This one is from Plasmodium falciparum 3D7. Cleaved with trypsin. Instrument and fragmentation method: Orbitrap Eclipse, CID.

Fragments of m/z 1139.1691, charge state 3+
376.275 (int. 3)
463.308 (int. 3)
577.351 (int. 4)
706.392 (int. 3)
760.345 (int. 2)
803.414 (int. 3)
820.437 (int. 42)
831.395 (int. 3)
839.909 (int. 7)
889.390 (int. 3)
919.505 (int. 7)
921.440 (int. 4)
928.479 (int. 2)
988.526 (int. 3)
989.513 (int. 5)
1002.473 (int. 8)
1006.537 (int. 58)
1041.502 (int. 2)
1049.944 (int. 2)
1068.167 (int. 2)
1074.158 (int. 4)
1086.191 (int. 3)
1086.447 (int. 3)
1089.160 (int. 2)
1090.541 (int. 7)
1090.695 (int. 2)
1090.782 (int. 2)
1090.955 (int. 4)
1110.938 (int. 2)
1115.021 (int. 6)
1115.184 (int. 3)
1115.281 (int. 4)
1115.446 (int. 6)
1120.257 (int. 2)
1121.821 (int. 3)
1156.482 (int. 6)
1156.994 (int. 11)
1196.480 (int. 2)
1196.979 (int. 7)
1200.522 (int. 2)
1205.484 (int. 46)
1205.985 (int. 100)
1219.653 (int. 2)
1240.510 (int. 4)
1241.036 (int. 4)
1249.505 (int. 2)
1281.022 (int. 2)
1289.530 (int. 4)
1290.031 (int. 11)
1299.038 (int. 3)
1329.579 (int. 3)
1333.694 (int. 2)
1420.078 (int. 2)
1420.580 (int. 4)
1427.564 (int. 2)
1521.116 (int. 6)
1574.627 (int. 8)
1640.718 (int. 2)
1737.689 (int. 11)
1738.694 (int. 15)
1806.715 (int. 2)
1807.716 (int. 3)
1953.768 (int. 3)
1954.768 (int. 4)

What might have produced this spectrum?
(tmt)-DWNDEIES(ph)EFYSEENNVSVNENSK(tmt) (confidence 99%)

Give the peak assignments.
376.275 (y1); 463.308 (y2); 577.351 (y3); 706.392 (y4); 760.345 (b4); 803.414 (y5-NH3); 820.437 (y5); 831.395 (y13-NH3^2+); 839.909 (y13^2+); 889.390 (b5); 919.505 (y6); 921.440 (y14^2+); 988.526 (y7-H2O); 989.513 (y7-NH3); 1002.473 (b6); 1006.537 (y7); 1219.653 (y9); 1329.579 (b9-H3PO4); 1333.694 (y10); 1427.564 (b9); 1574.627 (b10); 1737.689 (b11); 1738.694 (b11 iso1); 1806.715 (b12-H2O); 1807.716 (b12-H2O iso1); 1953.768 (b13); 1954.768 (b13 iso1)